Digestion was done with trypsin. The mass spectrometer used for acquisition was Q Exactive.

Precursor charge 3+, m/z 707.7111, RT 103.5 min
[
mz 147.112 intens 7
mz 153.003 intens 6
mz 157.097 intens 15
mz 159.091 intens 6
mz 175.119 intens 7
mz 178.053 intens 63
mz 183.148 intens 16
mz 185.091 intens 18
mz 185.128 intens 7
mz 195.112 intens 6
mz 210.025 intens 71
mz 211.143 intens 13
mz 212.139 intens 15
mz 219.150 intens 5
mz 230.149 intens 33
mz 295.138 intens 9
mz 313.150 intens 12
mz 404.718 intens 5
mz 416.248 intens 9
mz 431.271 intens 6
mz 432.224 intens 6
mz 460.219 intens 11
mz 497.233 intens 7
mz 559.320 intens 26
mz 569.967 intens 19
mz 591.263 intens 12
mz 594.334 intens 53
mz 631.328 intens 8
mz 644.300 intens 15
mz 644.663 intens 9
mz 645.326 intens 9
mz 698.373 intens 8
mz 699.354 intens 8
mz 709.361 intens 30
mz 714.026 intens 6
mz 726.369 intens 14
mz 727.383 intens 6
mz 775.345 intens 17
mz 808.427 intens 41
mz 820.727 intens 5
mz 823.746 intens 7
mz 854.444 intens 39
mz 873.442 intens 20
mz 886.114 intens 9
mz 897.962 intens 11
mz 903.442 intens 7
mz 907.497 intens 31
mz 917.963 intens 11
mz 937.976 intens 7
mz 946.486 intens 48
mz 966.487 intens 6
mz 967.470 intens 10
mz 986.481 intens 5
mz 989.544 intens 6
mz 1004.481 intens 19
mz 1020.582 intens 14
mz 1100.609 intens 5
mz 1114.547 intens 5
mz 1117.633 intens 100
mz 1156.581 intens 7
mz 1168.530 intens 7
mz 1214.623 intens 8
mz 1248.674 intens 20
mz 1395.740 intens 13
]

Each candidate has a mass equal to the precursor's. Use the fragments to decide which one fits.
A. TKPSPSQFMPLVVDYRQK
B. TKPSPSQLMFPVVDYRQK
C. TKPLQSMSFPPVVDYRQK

The peptide is TKPSPSQFMPLVVDYRQK (A). Matched b and y ions stand at 21 for A, 15 for B and 13 for C.

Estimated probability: 99%
Ions assigned: {"147.112": "y1", "157.097": "internal PS-CO", "183.148": "internal PL-CO", "185.091": "internal PS", "211.143": "internal PL", "212.139": "b2-H2O", "230.149": "b2", "295.138": "internal PSQ-H2O", "313.150": "internal PSQ", "404.718": "y6++", "431.271": "y3", "460.219": "internal PSQF", "497.233": "internal PSPSQ", "559.320": "y9++", "594.334": "y4", "631.328": "y16+++", "644.300": "internal PSPSQF", "698.373": "y11++", "709.361": "y5", "726.369": "b7", "808.427": "y6", "854.444": "y14++", "873.442": "b8", "897.962": "y15++", "907.497": "y7", "937.976": "y16-NH3++", "946.486": "y16++", "986.481": "b9-H2O", "1004.481": "b9", "1020.582": "y8", "1100.609": "y9-NH3", "1117.633": "y9", "1214.623": "b11", "1248.674": "y10", "1395.740": "y11"}